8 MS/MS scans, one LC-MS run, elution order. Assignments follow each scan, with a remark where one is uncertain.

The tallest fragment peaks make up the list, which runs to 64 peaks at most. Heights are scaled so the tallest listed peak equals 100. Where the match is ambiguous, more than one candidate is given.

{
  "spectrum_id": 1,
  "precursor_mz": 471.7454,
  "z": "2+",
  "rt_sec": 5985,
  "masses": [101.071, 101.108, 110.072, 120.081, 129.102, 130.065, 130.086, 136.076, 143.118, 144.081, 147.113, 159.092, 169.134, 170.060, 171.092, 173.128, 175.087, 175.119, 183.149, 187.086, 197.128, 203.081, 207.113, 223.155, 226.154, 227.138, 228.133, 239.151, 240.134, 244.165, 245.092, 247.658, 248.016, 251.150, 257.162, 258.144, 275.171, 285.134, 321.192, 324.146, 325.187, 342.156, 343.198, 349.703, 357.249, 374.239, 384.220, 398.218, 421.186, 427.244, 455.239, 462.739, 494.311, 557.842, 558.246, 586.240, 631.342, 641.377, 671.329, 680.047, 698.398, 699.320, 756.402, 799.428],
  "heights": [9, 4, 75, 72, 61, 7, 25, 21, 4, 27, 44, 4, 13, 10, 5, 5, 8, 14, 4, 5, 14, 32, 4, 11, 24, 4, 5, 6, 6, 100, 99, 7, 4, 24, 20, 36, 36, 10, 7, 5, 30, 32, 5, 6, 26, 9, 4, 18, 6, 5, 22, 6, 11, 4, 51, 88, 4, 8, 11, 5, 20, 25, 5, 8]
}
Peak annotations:
- 147.113: y1 +K
- 244.165: y2 +P
- 357.249: y3 +L
- 494.311: y4 +H
- 247.658: y4++
- 641.377: y5 +F
- 321.192: y5++
- 698.398: y6 +G
- 349.703: y6++
- 245.092: b2 +FN(-17.03)
- 586.240: b5 +GFH
- 699.320: b6 +L
- 129.102: y1-H2O
- 130.086: y1-NH3
- 226.154: y2-H2O
- 227.138: y2-NH3
- 558.246: a5
- 671.329: a6
- 462.739: precursor-H2O++
- 223.155: internal HL-CO
- 251.150: internal HL
- 285.134: internal FH
- 342.156: internal GFH
- 398.218: internal FHL
- 455.239: internal GFHL
- 101.108: imm. K
- 110.072: imm. H
- 120.081: imm. F
Match: FN(-17.03)GFHLPK
Match probability: 0.75

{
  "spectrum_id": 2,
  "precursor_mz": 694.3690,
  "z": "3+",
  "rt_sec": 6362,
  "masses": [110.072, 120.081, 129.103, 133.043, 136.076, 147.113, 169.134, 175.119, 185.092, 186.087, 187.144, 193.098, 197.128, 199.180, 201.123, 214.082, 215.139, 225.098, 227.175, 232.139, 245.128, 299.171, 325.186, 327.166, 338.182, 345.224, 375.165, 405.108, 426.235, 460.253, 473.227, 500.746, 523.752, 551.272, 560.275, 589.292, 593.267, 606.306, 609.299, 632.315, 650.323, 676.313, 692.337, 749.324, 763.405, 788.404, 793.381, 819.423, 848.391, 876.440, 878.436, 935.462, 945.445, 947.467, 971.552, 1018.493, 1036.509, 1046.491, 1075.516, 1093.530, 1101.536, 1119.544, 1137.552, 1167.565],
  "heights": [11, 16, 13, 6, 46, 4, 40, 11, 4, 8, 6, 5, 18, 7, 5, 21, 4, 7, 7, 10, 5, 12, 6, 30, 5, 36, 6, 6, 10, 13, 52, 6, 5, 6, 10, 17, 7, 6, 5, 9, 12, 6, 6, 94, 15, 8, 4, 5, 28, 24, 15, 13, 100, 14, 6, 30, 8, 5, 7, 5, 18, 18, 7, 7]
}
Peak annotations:
- 147.113: y1 +K
- 606.306: y5
- 819.423: y7 +GK(+27.99)
- 876.440: y8 +G
- 947.467: y9 +A
- 1167.565: y11 +GY
- 215.139: b2 +IT
- 971.552: b9
- 129.103: y1-H2O
- 589.292: y5-NH3
- 1093.530: y10-NH3
- 632.315: y12-NH3++
- 197.128: b2-H2O
- 325.186: b3-H2O
- 187.144: a2
- 186.087: internal AGG
- 120.081: imm. F
- 136.076: imm. Y
Match: ITQLTPFIGYAGGK(+27.99)TQTEK
Match probability: 0.40

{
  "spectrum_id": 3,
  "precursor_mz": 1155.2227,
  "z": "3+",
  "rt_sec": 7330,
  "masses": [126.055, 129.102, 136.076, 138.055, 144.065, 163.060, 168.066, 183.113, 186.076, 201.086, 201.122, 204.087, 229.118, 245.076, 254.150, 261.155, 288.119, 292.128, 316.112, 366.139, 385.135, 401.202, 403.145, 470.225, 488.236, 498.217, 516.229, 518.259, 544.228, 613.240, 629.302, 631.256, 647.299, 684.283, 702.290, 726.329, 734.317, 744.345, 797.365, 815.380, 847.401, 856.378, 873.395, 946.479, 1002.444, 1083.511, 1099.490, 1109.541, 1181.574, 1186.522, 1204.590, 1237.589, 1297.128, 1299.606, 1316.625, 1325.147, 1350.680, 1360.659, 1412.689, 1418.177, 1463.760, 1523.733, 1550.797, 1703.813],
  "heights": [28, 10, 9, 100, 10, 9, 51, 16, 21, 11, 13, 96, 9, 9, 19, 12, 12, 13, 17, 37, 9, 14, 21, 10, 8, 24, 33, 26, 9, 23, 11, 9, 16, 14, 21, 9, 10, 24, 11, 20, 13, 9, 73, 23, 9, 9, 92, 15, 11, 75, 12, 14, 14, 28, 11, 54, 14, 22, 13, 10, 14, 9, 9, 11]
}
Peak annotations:
- 261.155: y2 +NK
- 518.259: y5 +GAE
- 647.299: y6 +E
- 873.395: y8 +PE
- 1002.444: y9 +E
- 1099.490: y10 +P
- 1186.522: y11 +S
- 1299.606: y12 +L
- 1412.689: y13 +L
- 1703.813: y15 +YQ
- 1204.590: y21++
- 1325.147: y24++ +PGS
- 1360.659: y25++ +A
- 1418.177: y26++ +D
- 201.122: b2 +LS
- 401.202: b4 +AE
- 516.229: b5 +D
- 744.345: b7 +LD
- 815.380: b8 +A
- 129.102: y1-H2O
- 1523.733: y14-NH3
- 1316.625: y24-NH3++
- 183.113: b2-H2O
- 254.150: b3-H2O
- 498.217: b5-H2O
- 726.329: b7-H2O
- 797.365: b8-H2O
- 488.236: a5
- 201.086: internal AE
- 229.118: internal DL
- 245.076: internal ED
- 288.119: internal SAE
- 292.128: internal YQ
- 316.112: internal AED
- 403.145: internal SAED
- 136.076: imm. Y
Match: LSAEDLDAPGSPNSH(+57.02)IVYQLLSPEPEEGAENK
Match probability: 0.65

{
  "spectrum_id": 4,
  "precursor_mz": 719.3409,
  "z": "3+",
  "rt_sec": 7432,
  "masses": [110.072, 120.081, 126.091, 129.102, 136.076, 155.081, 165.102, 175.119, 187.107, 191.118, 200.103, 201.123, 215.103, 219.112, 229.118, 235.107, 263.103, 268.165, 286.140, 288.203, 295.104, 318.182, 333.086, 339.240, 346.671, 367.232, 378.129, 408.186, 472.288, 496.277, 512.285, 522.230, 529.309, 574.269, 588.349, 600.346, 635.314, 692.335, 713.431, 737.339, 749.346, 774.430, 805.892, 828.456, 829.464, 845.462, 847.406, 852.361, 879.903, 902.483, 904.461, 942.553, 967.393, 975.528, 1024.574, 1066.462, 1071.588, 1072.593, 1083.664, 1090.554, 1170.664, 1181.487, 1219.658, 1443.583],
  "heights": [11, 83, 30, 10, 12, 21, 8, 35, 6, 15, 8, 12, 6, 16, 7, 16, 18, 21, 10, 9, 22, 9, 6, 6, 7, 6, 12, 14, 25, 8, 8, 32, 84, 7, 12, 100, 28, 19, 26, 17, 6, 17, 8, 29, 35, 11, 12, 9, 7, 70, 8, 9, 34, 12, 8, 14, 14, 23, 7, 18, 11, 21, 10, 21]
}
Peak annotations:
- 175.119: y1 +R
- 288.203: y2 +I
- 472.288: y4 +PS
- 529.309: y5 +G
- 600.346: y6 +A
- 713.431: y7 +I
- 828.456: y8 +D
- 975.528: y9 +F
- 1090.554: y10 +D
- 295.104: b2 +(+27.99)-EH
- 408.186: b3 +I
- 522.230: b4 +N
- 635.314: b5 +L
- 692.335: b6 +G
- 346.671: b6++
- 852.361: b7 +C(+57.02)
- 967.393: b8 +D
- 1066.462: b9 +V
- 1181.487: b10 +D
- 1443.583: b12 +FD
- 512.285: y5-NH3
- 155.081: internal GP
- 187.107: internal DV-CO
- 201.123: internal SI
- 215.103: internal DV
- 229.118: internal DI
- 235.107: internal DF-CO
- 263.103: internal DF
- 333.086: internal GC(+57.02)D
- 378.129: internal DFD
- 110.072: imm. H
- 120.081: imm. F
Match: (+27.99)-EHINLGC(+57.02)DVDFDIAGPSIR
Match probability: 0.85

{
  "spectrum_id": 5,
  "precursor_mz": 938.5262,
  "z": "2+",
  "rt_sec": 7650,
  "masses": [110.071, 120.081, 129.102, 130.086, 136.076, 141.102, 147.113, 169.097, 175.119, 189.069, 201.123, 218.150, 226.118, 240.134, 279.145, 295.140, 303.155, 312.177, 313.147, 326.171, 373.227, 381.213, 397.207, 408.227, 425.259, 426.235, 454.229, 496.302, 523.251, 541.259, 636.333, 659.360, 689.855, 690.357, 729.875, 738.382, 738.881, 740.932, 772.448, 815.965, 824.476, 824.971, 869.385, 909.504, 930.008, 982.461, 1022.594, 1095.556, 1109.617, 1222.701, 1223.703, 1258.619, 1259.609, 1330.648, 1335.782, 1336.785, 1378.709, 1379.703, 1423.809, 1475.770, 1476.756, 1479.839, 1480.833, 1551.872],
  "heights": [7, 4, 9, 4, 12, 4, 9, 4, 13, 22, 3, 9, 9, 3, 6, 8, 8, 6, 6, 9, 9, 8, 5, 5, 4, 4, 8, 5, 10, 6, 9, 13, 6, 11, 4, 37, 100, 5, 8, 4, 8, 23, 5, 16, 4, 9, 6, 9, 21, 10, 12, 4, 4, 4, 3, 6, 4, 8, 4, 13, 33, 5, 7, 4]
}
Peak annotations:
- 175.119: y1 +R
- 312.177: y2 +H
- 425.259: y3 +L
- 496.302: y4 +A
- 659.360: y5 +Y
- 772.448: y6 +I
- 909.504: y7 +H
- 1022.594: y8 +L
- 1109.617: y9 +S
- 1222.701: y10 +I
- 1335.782: y11 +L
- 1479.839: y13 +GS
- 824.476: y15++ +PA
- 326.171: b3 +(+27.99)-SLP
- 397.207: b4 +A
- 454.229: b5 +G
- 541.259: b6 +S
- 815.965: y15-NH3++
- 523.251: b6-H2O
- 636.333: b7-H2O
- 201.123: a2
- 426.235: a5
- 930.008: precursor-NH3++
- 226.118: internal PAG
- 313.147: internal PAGS
- 110.071: imm. H
- 136.076: imm. Y
- 1223.703: y10 13C
- 1480.833: y13 13C
Match: (+27.99)-SLPAGSLISLHIYALHR
Match probability: 0.85

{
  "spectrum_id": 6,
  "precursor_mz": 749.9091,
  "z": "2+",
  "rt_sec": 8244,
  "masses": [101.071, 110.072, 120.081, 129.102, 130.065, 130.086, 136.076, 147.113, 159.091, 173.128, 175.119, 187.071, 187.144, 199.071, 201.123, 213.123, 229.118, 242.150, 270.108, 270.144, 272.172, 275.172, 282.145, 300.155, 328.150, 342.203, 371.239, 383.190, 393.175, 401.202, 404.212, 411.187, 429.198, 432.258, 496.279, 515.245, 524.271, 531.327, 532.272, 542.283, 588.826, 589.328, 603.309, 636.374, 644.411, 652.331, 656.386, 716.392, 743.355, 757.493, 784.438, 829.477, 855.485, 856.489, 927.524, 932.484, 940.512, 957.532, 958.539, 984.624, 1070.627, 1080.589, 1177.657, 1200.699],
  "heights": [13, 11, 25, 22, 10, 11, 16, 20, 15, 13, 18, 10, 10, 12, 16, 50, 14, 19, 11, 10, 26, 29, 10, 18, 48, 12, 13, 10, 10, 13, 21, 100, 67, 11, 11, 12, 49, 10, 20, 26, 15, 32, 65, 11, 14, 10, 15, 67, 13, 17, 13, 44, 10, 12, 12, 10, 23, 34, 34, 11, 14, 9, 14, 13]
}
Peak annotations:
- 147.113: y1 +K
- 275.172: y3 +GA
- 404.212: y4 +E
- 532.272: y5 +Q
- 603.309: y6 +A
- 716.392: y7 +L
- 829.477: y8 +I
- 957.532: y9 +Q
- 1070.627: y10 +L
- 213.123: b2 +(+27.99)-LA
- 328.150: b3 +D
- 429.198: b4 +T
- 542.283: b5 +L
- 129.102: y1-H2O
- 130.086: y1-NH3
- 201.123: y2-NH3
- 515.245: y5-NH3
- 940.512: y9-NH3
- 411.187: b4-H2O
- 524.271: b5-H2O
- 652.331: b6-H2O
- 300.155: a3
- 401.202: a4
- 187.071: internal AD
- 242.150: internal LQ
- 101.071: imm. Q
- 958.539: y9 13C
Match: (+27.99)-LADTLQILAQEGAK
Match probability: 0.90

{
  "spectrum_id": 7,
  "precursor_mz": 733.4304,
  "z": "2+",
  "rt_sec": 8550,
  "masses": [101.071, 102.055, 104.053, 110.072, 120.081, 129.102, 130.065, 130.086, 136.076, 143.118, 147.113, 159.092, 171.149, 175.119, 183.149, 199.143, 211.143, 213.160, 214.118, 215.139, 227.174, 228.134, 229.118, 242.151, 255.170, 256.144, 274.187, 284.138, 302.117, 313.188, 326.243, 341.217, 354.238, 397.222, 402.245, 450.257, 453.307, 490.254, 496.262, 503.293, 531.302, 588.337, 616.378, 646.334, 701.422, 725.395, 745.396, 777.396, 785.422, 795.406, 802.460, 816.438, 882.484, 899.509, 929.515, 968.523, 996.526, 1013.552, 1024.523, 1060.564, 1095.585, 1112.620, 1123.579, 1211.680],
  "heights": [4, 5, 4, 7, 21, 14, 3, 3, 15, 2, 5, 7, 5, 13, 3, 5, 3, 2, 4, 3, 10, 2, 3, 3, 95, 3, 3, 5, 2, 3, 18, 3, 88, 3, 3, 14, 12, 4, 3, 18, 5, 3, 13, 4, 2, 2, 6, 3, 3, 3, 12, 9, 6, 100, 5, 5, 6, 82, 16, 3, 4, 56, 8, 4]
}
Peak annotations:
- 175.119: y1 +R
- 274.187: y2 +V
- 402.245: y3 +Q
- 503.293: y4 +T
- 616.378: y5 +L
- 802.460: y6 +W
- 899.509: y7 +P
- 450.257: y7++
- 1013.552: y8 +N
- 1112.620: y9 +V
- 1211.680: y10 +V
- 255.170: b2 +(+27.99)-LL
- 354.238: b3 +V
- 453.307: b4 +V
- 882.484: y7-NH3
- 996.526: y8-NH3
- 1095.585: y9-NH3
- 227.174: a2
- 326.243: a3
- 171.149: internal VV-CO
- 199.143: internal VV
- 213.160: internal LV
- 214.118: internal VN
- 215.139: internal LT
- 228.134: internal QV
- 256.144: internal PW-CO
- 284.138: internal PW
- 313.188: internal VVN
- 397.222: internal PWL
- 725.395: internal PWLTQV
- 101.071: imm. Q
- 159.092: imm. W
Match: (+27.99)-LLVVNPWLTQVR
Match probability: 0.90

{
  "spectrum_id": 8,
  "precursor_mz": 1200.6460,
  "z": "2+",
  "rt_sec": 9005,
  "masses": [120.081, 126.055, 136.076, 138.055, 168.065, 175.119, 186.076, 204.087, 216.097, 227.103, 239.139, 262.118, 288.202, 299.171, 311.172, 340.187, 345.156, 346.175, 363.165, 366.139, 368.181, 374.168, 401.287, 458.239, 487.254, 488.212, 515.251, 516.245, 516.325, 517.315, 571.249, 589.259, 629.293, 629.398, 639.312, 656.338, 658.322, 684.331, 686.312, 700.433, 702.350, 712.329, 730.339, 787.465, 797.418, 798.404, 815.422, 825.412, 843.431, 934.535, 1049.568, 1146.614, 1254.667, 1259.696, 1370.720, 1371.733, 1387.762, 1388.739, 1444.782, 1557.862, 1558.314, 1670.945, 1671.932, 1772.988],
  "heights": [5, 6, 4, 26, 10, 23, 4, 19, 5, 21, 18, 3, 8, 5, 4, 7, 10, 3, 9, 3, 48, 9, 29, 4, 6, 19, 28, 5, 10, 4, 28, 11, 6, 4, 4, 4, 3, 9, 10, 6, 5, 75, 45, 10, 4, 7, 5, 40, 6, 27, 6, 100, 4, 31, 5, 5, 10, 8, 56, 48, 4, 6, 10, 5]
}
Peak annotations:
- 175.119: y1 +R
- 288.202: y2 +I
- 401.287: y3 +L
- 629.398: y5 +ID
- 700.433: y6 +A
- 787.465: y7 +S
- 934.535: y8 +F
- 1049.568: y9 +D
- 1146.614: y10 +P
- 1259.696: y11 +L
- 1387.762: y12 +Q
- 1444.782: y13 +G
- 1557.862: y14 +I
- 1670.945: y15 +I
- 239.139: b2 +(+27.99)-IP
- 368.181: b3 +E
- 515.251: b4 +F
- 629.293: b5 +N
- 730.339: b6 +T
- 843.431: b7 +I
- 1254.667: b11
- 1370.720: y12-NH3
- 712.329: b6-H2O
- 825.412: b7-H2O
- 340.187: a3
- 487.254: a4
- 702.350: a6
- 216.097: internal NT
- 227.103: internal PE
- 262.118: internal FN
- 299.171: internal IGQ
- 345.156: internal FNT-H2O
- 363.165: internal FNT
- 374.168: internal PEF
- 488.212: internal PEFN
- 589.259: internal PEFNT
- 120.081: imm. F
- 1371.733: y12-NH3 13C
Match: (+27.99)-IPEFNTIIGQLPDFSAIDLIR
Match probability: 0.90

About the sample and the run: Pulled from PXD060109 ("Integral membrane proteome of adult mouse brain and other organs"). Biological source: Mus musculus. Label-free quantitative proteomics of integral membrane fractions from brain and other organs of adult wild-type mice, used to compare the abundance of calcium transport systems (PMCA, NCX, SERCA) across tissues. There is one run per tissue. The sample: genotype: wild type; material: kidney; extract: integral membrane fraction (carbonate-extracted); time: adult. Enzyme used for proteolysis: trypsin.